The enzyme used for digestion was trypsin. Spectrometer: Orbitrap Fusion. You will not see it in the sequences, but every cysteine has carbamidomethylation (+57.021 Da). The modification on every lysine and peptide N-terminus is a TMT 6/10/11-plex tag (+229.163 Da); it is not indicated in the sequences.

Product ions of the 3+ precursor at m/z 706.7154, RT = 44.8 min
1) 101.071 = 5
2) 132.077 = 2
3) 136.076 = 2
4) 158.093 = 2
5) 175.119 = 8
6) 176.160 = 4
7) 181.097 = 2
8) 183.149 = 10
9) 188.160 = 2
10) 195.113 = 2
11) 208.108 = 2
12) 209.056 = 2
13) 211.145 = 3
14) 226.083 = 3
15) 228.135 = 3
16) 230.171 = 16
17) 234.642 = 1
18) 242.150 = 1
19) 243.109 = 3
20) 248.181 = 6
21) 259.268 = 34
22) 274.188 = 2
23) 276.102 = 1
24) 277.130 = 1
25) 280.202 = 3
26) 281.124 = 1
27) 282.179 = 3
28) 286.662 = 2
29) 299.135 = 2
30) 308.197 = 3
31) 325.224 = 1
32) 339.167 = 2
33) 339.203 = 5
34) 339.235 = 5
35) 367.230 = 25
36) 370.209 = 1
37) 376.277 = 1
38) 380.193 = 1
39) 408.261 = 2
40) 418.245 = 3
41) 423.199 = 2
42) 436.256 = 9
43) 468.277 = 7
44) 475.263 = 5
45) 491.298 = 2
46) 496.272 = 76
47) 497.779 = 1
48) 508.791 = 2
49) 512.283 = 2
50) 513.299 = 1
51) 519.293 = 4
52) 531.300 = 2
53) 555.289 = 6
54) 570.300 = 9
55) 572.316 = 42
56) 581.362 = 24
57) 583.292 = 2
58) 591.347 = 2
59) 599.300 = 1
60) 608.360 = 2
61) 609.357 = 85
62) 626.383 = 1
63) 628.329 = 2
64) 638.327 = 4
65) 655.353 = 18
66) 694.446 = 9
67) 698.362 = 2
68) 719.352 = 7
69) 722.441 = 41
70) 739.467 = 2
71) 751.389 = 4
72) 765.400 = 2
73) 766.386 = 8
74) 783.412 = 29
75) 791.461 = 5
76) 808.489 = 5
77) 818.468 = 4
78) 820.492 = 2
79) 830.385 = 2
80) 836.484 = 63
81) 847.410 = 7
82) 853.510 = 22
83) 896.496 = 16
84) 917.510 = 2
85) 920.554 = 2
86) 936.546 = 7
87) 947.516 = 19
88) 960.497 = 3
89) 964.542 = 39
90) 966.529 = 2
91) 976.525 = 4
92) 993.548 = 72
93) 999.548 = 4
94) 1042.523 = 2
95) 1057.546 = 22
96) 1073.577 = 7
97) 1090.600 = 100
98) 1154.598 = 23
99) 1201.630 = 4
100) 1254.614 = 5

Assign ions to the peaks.
175.119 (y1); 274.188 (y2); 418.245 (y4); 475.263 (y5); 572.316 (y6); 286.662 (y6++); 719.352 (y7); 847.410 (y8); 960.497 (y9); 1057.546 (y10); 1154.598 (y11); 367.230 (b1); 496.272 (b2); 609.357 (b3); 722.441 (b4); 836.484 (b5); 964.542 (b6); 531.300 (b7++); 158.093 (y1-NH3); 555.289 (y6-NH3); 655.353 (y7-CH4SO); 783.412 (y8-CH4SO); 830.385 (y8-NH3); 896.496 (y9-CH4SO); 993.548 (y10-CH4SO); 1090.600 (y11-CH4SO); 591.347 (b3-H2O); 818.468 (b5-H2O); 947.516 (b6-NH3); 765.400 (b11-NH3++); 339.235 (a1); 468.277 (a2); 581.362 (a3); 694.446 (a4); 808.489 (a5); 936.546 (a6); 183.149 (internal PI-CO); 195.113 (internal PP); 211.145 (internal PI); 228.135 (internal LN); 242.150 (internal IQ); 243.109 (internal NQ); 276.102 (internal QM(+15.99)); 299.135 (internal PGGS); 308.197 (internal PPI); 339.203 (internal PIQ); 436.256 (internal QPPI); 583.292 (internal PPIQM(+15.99)); 101.071 (immonium Q); 230.171 (tag ion)

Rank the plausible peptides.
HELLNQPPIQM(+15.99)PGGSVR
Estimated confidence: almost certain
Next best: none close

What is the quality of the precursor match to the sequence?
From the calculated m/z, 706.7158, an error of -0.5 ppm follows.

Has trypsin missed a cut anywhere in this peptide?
Zero.

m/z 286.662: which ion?
You are looking at y6++ at m/z 286.662, which corresponds to the last 6 residues (PGGSVR), charge 2+.

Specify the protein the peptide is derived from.
Oxalate decarboxylase OxdD (oxdD, O34767), residues 236 to 252.